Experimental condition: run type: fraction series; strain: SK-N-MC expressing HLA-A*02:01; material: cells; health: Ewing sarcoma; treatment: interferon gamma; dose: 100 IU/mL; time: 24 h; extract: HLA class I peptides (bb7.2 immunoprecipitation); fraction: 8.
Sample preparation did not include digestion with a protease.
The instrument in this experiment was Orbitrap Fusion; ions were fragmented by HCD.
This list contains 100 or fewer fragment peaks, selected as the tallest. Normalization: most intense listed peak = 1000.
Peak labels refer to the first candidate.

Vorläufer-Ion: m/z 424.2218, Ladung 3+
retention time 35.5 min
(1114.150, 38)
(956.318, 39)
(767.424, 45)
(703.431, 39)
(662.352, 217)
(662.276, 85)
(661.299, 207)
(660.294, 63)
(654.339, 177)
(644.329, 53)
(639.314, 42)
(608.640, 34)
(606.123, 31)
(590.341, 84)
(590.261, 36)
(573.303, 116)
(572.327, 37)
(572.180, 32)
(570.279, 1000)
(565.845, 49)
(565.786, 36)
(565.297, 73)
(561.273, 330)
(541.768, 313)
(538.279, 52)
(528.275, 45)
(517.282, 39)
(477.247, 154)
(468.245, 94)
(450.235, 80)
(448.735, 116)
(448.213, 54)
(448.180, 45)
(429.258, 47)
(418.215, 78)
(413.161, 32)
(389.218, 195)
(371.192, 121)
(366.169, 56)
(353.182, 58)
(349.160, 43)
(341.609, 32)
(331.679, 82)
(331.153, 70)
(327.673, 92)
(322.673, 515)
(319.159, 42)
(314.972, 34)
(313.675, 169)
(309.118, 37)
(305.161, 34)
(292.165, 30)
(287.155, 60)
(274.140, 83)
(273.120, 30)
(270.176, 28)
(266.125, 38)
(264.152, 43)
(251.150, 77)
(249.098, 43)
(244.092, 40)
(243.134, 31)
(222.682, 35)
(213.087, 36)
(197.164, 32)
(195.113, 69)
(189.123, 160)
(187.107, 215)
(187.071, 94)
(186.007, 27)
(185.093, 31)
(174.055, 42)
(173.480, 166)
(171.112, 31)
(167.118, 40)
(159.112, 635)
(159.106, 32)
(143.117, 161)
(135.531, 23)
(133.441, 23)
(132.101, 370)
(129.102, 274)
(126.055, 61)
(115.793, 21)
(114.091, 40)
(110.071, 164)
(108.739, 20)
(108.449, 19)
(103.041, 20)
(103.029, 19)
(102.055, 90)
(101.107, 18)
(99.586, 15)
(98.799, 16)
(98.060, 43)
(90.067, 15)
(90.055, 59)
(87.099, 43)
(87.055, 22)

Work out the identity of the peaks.
| m/z | ion |
|---|---|
| 101.107 | a1 |
| 102.055 | imm E |
| 110.071 | imm H |
| 114.091 | y1-H2O |
| 132.101 | y1 |
| 171.112 | y2-H2O |
| 189.123 | y2 |
| 195.113 | b3^2 |
| 244.092 | internal GEG |
| 319.159 | b5-NH3^2 |
| 327.673 | b5^2 |
| 389.218 | b3 |
| 413.161 | internal M[Oxidation]QH |
| 418.215 | precursor-H2O^3 |
| 448.735 | b7^2 |
| 468.245 | b8-H2O^2 |
| 477.247 | b8^2 |
| 517.282 | b4 |
| 541.768 | b9^2 |
| 561.273 | b10-H2O^2 |
| 570.279 | b10^2 |
| 590.341 | b5-CH4SO |
| 654.339 | b5 |
| 767.424 | b6 |

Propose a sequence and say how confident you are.
KIM[Oxidation]QHLEGEGL
ID confidence: 99%

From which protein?
Mitochondrial ribosome-associated GTPase 1 (MTG1, Q9BT17), residues 95 to 105.

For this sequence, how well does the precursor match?
Compared with the calculated m/z (424.2202), the error amounts to +3.8 ppm.

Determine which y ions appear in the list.
y1 and y2.

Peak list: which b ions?
b3, b4, b5, b6, b7, b8, b9 and b10.